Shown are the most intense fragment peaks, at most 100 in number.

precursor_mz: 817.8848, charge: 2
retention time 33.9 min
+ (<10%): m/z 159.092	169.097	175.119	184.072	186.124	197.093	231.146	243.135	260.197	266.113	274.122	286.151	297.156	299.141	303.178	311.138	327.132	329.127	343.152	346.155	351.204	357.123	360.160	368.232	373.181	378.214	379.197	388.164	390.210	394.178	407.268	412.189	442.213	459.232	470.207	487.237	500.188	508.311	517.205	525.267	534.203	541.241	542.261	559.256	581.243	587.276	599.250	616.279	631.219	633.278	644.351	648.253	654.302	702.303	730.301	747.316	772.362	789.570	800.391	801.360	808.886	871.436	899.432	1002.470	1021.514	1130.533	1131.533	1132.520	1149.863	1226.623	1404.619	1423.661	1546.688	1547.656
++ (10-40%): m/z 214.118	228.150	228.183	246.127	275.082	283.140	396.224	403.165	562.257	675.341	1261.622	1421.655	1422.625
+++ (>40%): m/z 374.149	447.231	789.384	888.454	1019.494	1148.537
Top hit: VNC[Carbamidomethyl]IEMVNLDGSQR
Estimated probability: 99%
PTMs: carbamidomethylation on C3
Calculated monoisotopic mass: 1633.7552 Da
Mass error: -0.1 ppm
Matched intensity: 74%
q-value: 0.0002
Stretches of unproven order: V1-N2
Assigned peaks: y1 (175.119) | y2 (303.178) | y3 (390.210) | y4 (447.231) | y5 (562.257) | y6 (675.341) | y7 (789.384) | y8 (888.454) | y9 (1019.494) | y10 (1148.537) | y11 (1261.622) | y12 (1421.655) | b2 (214.118) | b3 (374.149) | b4 (487.237) | b5 (616.279) | b6 (747.316) | y2-NH3 (286.151) | y3-NH3 (373.181) | y7-NH3 (772.362) | y8-NH3 (871.436) | y9-NH3 (1002.470) | y10-H2O (1130.533) | y12-NH3 (1404.619) | b2-NH3 (197.093) | b3-NH3 (357.123) | b4-NH3 (470.207) | b5-NH3 (599.250) | a2 (186.124) | a3 (346.155) | p-H2O^2+ (808.886) | int IE (243.135) | int C[Carbamidomethyl]I-CO (246.127) | int C[Carbamidomethyl]I (274.122) | int NC[Carbamidomethyl] (275.082) | int EMV (360.160) | int NC[Carbamidomethyl]I (388.164) | int C[Carbamidomethyl]IE (403.165) | int NC[Carbamidomethyl]IE (517.205) | int C[Carbamidomethyl]IEM (534.203) | y10-H2O isotope (1131.533)

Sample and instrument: Species: Equus caballus. Sample conditions: material: spermatozoa (semen pellet). Cleavage enzyme: trypsin. The instrument was Q Exactive HF, and the fragmentation method was HCD.